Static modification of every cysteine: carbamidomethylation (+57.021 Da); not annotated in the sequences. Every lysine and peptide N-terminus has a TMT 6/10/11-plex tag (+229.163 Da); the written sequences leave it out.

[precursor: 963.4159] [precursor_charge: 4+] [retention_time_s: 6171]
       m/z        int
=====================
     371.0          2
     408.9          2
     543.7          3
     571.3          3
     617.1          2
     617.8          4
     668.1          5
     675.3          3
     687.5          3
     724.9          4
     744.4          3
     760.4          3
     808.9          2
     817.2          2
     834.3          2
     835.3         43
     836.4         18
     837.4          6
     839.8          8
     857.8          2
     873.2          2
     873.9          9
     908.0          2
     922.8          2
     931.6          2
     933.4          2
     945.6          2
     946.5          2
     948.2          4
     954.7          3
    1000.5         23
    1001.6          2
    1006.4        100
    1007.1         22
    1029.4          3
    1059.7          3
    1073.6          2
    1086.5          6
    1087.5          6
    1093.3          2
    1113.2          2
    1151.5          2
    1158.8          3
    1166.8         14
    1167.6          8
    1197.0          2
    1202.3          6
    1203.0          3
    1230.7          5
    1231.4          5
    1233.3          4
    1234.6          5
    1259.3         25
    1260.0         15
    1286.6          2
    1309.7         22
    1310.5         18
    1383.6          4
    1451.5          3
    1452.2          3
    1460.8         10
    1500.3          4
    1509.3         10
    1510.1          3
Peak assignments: 1166.8 is y20 2+; 1202.3 is y21 2+; 1230.7 is y22 2+; 1259.3 is y23 2+; 1309.7 is y24 2+; 873.9 is y24 3+; 1006.4 is y28 3+; 675.3 is b4; 835.3 is b5; 1029.4 is b7; 1000.5 is y28-NH3 3+ or y28-H2O 3+; 836.4 is b5 M+1
Possible identities: {"AICTCPPGFTGGACDQDVDECSIGANPCEHLGR": "90%"}
Modified residues: only the fixed ones
Chemical formula: C153[13C]4H245N46[15N]O56S5
Calculated mass: 3849.6476 Da
Precursor error: -3.4 ppm
Intensity explained: 55%
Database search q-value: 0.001

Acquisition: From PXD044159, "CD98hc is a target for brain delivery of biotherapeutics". Source species: Homo sapiens. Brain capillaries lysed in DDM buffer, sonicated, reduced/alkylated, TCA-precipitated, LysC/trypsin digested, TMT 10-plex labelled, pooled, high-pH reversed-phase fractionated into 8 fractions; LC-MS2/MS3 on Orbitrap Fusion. Digestion of the proteins employed trypsin. Spectra from Orbitrap Fusion, fragmentation method CID. Fragments were measured at unit resolution, so match them within 0.5 m/z.